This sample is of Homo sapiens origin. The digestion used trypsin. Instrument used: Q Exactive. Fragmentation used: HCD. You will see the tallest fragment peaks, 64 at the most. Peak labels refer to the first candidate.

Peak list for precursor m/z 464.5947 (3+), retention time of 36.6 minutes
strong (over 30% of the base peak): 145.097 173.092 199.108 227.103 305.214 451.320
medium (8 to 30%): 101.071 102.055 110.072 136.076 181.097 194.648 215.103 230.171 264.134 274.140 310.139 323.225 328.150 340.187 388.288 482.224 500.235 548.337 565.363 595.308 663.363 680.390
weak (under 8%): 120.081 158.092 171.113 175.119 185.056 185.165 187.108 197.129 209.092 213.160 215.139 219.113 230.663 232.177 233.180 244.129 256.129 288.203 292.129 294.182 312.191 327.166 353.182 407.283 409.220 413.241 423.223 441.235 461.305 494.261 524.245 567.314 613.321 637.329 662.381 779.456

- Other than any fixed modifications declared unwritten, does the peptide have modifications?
  Yes (a TMTpro tag on K10).

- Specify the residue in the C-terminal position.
  Lysine [K].

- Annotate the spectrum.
  - 102.055: E immonium
- 145.097: a2
- 173.092: b2
- 256.129: b3-18
- 274.140: b3
- 305.214: whole tag
- 310.139: internal TPE-18
- 328.150: internal TPE
- 340.187: internal PEI
- 353.182: b4-18
- 441.235: internal TPEI
- 451.320: y1
- 482.224: b5-18
- 500.235: b5
- 548.337: y2-17
- 565.363: y2
- 595.308: b6-18
- 613.321: b6
- 662.381: y3-18
- 663.363: y3-17
- 680.390: y3
- 779.456: y4

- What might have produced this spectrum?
  - TATPEIVDNK(+304.21), 0.99

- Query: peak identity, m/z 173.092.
  The signal at m/z 173.092 corresponds to b2, namely the first 2 residues (TA), charge 1+.

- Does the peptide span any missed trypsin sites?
  No.

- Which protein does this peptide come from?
  Filamin-B (FLNB, O75369), residues 1771 to 1780.